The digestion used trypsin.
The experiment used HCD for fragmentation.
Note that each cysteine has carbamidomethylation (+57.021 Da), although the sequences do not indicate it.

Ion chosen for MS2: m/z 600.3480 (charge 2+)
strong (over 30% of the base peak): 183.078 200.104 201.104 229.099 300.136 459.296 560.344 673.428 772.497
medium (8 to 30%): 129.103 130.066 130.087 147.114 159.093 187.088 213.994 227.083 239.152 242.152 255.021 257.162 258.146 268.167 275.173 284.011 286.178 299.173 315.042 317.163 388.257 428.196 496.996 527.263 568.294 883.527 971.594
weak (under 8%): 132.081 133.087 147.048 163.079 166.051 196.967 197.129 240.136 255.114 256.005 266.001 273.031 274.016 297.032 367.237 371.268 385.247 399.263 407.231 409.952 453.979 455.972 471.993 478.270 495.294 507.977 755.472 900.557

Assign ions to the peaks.
147.114 [y1], 275.173 [y2], 388.257 [y3], 459.296 [y4], 560.344 [y5], 673.428 [y6], 772.497 [y7], 900.557 [y8], 971.594 [y9], 229.099 [b1], 300.136 [b2], 428.196 [b3], 527.263 [b4], 129.103 [y1-H2O], 130.087 [y1-NH3], 257.162 [y2-H2O], 258.146 [y2-NH3], 755.472 [y7-NH3], 883.527 [y8-NH3], 201.104 [a1], 200.104 [int AQ], 242.152 [int LQ], 268.167 [int LTA-H2O], 286.178 [int LTA], 299.173 [int AQV], 385.247 [int VLTA], 399.263 [int LTAL], 159.093 [immonium W]

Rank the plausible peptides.
[+42.0106]-WAQVLTALQK, high